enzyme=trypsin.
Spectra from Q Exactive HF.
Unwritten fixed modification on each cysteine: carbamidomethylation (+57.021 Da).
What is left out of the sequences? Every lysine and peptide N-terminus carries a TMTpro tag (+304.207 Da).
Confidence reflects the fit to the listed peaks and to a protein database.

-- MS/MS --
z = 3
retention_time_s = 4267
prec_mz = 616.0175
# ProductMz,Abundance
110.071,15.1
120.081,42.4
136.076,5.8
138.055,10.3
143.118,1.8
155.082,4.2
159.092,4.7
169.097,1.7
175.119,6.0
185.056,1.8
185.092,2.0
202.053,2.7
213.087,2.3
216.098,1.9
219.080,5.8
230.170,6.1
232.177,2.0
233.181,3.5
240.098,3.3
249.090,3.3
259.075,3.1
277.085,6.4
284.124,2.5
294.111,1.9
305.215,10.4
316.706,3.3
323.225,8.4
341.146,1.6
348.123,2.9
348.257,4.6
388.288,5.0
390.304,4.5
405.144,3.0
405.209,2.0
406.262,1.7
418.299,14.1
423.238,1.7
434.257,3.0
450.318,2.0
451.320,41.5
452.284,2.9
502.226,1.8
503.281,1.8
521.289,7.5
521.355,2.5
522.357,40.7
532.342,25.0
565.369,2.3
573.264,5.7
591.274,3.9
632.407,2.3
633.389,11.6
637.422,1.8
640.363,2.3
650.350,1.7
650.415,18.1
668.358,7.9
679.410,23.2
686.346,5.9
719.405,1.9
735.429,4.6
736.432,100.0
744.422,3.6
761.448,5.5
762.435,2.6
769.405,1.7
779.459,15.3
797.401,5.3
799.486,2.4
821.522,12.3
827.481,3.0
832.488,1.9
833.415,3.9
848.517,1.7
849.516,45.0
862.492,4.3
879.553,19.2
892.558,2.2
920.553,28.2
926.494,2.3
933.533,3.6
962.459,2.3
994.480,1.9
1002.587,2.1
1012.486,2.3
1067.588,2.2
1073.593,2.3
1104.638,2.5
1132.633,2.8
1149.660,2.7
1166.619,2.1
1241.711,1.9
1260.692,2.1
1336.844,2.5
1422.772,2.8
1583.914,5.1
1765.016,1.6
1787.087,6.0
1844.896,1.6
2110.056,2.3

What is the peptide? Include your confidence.
1. LNFGLAM[+15.9949]EQAK (confident)

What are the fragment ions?
120.08 = Imm-F; 219.08 = AM[+15.9949] internal; 249.09 = M[+15.9949]E-CO internal; 259.08 = M[+15.9949]E-H2O internal; 277.09 = M[+15.9949]E internal; 305.22 = whole tag; 348.12 = AM[+15.9949]E internal; 390.30 = a1; 405.14 = M[+15.9949]EQ internal; 418.30 = b1; 451.32 = y1; 522.36 = y2; 532.34 = b2; 632.41 = y3-H2O; 633.39 = y3-NH3; 650.42 = y3; 679.41 = b3; 719.41 = b4-NH3; 736.43 = b4; 761.45 = y4-H2O; 762.44 = y4-NH3; 779.46 = y4; 821.52 = a5; 832.49 = b5-NH3; 849.52 = b5; 862.49 = y5-CH4SO; 892.56 = a6; 920.55 = b6; 926.49 = y5; 933.53 = y6-CH4SO; 1067.59 = b7; 1132.63 = b8-CH4SO; 1260.69 = b9-CH4SO

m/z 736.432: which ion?
Peak m/z 736.432 -> b4: the first 4 residues (LNFG), charge 1+.

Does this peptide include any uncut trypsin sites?
The peptide contains none.

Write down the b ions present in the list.
b1, b2, b3, b4, b5, b6 and b7.

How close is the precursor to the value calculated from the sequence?
-0.5 ppm, based on a calculated m/z of 616.0178.